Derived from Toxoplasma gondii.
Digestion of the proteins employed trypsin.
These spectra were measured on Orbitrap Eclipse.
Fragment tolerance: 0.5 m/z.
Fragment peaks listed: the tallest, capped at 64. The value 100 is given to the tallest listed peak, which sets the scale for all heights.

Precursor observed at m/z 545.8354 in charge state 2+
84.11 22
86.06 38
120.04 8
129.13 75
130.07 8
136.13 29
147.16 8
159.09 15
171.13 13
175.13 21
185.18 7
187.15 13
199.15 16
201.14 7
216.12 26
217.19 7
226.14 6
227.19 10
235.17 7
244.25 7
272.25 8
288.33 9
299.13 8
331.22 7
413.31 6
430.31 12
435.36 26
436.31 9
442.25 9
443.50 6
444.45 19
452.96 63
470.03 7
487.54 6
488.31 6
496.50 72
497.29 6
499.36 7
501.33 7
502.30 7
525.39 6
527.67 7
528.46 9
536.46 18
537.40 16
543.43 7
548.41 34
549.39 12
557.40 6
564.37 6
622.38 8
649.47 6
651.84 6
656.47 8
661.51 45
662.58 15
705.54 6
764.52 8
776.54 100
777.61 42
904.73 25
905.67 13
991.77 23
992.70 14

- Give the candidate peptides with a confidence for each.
  VSKDLLFLR (confident)

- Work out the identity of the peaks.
  86.06 [imm L/I], 120.04 [imm F], 159.09 [a2+], 175.13 [y1+], 187.15 [b2+], 288.33 [y2+], 331.22 [y5++], 413.31 [b4-NH3+], 430.31 [b4+], 435.36 [y3+], 436.31 [y3+ isotope], 452.96 [y7++], 496.50 [y8++], 525.39 [b5-H2O+], 543.43 [b5+], 548.41 [y4+], 549.39 [y4+ isotope], 656.47 [b6+], 661.51 [y5+], 662.58 [y5+ isotope], 776.54 [y6+], 777.61 [y6+ isotope], 904.73 [y7+], 905.67 [y7+ isotope], 991.77 [y8+], 992.70 [y8+ isotope]